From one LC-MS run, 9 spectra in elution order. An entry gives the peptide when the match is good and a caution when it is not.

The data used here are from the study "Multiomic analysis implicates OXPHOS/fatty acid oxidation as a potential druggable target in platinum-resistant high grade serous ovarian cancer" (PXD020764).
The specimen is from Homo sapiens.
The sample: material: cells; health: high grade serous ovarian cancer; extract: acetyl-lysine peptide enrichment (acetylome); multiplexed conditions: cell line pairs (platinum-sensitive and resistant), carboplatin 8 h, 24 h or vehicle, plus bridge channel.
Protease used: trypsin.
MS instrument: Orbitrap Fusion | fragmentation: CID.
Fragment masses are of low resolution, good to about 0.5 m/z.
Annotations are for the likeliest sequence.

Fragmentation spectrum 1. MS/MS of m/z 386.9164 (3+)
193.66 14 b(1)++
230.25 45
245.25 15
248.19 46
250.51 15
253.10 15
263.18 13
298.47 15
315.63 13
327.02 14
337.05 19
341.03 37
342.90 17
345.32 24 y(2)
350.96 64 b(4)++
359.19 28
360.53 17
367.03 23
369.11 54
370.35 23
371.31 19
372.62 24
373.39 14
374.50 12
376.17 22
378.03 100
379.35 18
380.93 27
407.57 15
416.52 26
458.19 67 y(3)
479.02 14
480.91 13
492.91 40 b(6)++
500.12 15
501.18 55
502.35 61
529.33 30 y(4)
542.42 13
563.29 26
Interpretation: (+229.16)-RMLAIK(+42.01)R
P(correct): 0.55

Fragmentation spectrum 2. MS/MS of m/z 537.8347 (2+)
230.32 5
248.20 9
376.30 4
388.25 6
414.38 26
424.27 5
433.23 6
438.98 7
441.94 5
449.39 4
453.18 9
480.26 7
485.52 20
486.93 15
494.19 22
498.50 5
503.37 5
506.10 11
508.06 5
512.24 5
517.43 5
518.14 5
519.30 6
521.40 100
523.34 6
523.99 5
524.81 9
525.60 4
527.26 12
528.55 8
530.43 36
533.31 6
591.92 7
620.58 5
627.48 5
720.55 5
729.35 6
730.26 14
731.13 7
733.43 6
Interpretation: no confident match

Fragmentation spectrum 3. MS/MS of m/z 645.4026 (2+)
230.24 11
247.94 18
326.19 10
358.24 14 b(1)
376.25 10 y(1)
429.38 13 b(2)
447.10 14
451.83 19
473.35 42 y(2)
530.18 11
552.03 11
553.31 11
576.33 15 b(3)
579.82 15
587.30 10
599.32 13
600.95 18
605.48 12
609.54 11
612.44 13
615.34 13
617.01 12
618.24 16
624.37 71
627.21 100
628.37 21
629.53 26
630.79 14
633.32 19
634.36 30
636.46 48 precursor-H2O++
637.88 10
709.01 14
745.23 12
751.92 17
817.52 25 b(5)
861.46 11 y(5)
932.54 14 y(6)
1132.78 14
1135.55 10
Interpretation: (+229.16)-QAFAK(+42.01)PK(+229.16)
P(correct): 0.70

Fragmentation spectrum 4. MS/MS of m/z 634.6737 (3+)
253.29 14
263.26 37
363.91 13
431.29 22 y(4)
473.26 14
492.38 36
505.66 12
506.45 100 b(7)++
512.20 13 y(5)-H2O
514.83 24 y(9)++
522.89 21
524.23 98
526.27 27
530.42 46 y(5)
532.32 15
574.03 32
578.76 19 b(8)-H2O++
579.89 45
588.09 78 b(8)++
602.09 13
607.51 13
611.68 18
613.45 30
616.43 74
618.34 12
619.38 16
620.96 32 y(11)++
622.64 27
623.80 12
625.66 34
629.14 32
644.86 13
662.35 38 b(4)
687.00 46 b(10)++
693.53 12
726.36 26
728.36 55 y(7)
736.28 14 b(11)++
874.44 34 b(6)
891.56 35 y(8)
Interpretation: (+229.16)-GFVEPDHYVVVGAQR
P(correct): 0.95
Precursor error: -0.3 ppm
Cleavages seen: 6 of 14

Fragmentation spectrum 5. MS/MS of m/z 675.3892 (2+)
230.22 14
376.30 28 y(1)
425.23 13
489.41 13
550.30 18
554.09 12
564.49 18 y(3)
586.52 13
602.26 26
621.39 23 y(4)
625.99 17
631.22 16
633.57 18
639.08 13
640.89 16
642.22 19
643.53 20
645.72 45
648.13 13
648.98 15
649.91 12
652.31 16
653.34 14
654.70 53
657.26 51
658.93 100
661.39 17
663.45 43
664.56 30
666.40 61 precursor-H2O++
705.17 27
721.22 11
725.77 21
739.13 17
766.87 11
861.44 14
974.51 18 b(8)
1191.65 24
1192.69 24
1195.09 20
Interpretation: (+229.16)-SDIPSGTSK(+229.16)
P(correct): 0.35

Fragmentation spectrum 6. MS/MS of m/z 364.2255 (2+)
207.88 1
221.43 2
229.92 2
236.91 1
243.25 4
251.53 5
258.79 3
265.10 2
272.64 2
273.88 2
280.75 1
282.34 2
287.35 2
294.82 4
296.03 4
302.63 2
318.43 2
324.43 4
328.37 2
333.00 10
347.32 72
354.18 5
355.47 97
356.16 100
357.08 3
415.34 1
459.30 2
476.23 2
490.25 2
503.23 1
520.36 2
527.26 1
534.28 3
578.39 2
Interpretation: not identified

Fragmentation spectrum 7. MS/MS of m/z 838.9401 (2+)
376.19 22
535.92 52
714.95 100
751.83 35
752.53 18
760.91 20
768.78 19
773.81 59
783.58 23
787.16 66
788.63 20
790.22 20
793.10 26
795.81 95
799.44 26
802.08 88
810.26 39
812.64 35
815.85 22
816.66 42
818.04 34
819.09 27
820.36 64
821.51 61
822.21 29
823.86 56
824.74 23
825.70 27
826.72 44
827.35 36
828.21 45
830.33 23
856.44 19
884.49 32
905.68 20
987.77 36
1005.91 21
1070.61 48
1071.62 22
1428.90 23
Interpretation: unknown

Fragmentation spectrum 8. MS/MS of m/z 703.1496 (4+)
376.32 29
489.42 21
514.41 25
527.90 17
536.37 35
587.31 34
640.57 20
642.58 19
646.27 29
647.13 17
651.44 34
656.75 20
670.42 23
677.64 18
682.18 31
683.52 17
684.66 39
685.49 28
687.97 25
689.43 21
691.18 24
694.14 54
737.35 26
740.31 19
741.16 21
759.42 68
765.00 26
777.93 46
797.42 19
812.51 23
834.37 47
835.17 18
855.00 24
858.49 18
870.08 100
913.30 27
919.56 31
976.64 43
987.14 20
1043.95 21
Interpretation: none found

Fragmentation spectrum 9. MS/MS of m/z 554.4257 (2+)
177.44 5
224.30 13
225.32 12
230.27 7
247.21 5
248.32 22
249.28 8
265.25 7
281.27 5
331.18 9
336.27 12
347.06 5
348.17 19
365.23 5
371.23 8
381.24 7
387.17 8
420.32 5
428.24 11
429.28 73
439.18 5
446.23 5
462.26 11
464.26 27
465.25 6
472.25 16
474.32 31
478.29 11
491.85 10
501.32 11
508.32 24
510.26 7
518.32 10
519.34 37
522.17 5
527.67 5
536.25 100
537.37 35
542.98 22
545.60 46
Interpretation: no confident match